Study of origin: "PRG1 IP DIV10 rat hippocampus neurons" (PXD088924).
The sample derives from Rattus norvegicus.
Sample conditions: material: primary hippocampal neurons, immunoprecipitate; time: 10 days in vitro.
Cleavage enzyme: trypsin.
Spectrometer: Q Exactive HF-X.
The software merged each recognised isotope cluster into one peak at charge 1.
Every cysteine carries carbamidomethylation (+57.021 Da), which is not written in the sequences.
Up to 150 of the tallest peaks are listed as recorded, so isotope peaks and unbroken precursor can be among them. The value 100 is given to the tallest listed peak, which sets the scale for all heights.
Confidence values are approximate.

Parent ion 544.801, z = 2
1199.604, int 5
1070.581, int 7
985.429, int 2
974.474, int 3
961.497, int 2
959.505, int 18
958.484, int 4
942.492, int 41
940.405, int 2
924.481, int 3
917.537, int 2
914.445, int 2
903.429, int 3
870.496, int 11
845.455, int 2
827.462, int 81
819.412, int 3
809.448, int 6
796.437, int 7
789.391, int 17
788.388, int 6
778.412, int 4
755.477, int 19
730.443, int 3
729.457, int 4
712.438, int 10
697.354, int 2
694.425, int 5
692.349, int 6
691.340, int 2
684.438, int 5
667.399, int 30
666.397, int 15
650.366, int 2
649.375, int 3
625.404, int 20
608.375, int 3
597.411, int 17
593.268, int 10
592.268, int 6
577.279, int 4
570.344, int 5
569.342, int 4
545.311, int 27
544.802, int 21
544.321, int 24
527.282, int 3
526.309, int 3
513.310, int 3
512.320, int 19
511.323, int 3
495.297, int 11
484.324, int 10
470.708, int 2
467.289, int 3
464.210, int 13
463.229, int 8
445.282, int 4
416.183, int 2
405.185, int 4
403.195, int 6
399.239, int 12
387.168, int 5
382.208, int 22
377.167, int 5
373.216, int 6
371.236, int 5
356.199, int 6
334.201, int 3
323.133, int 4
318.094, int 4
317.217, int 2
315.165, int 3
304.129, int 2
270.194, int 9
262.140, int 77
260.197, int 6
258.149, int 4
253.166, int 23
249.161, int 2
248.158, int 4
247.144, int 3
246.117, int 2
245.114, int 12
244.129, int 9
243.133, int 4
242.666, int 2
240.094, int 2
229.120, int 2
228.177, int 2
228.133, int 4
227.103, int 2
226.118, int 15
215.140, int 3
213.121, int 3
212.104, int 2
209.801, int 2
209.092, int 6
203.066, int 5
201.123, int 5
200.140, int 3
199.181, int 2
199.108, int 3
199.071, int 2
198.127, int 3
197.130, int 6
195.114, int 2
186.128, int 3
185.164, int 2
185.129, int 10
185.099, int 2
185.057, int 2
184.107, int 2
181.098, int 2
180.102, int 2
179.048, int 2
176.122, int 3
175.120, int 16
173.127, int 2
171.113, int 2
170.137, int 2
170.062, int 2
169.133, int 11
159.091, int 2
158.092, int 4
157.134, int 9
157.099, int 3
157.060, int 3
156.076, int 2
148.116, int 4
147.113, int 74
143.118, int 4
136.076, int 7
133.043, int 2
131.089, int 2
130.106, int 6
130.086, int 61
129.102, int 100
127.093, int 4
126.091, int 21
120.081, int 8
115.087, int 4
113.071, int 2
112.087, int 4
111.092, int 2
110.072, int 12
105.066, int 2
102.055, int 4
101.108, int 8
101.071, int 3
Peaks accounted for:
101.108  K immonium
102.055  E immonium
112.087  R-NH3 immonium
129.102  y1-H2O
130.086  y1-NH3
130.106  y1-H2O isotope
131.089  y1-NH3 isotope
147.113  y1
148.116  y1 isotope
173.127  int(LS-CO)
185.057  int(SD-H2O)
201.123  int(LS)
203.066  int(SD)
215.140  int(EI-CO)
243.133  int(EI)
244.129  y2-H2O
245.114  y2-NH3
246.117  y2-NH3 isotope
253.166  b2-NH3
262.140  y2
270.194  b2
318.094  int(SDD)
371.236  a3
377.167  y3
382.208  b3-NH3
399.239  b3
484.324  a4
495.297  b4-NH3
512.320  b4
544.802  p++
577.279  y5
597.411  a5
608.375  b5-NH3
625.404  b5
684.438  a6
694.425  b6-H2O
712.438  b6
809.448  b7-H2O
819.412  y7
827.462  b7
924.481  b8-H2O
942.492  b8
958.484  y8-NH3
Top candidate: IREILSDDK
Match confidence: almost certain, 99%
Molecular formula: C46H81N13O17; Matched intensity: 56%; Bonds covered: 7 of 8; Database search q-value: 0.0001; Observed mass: 1087.587 Da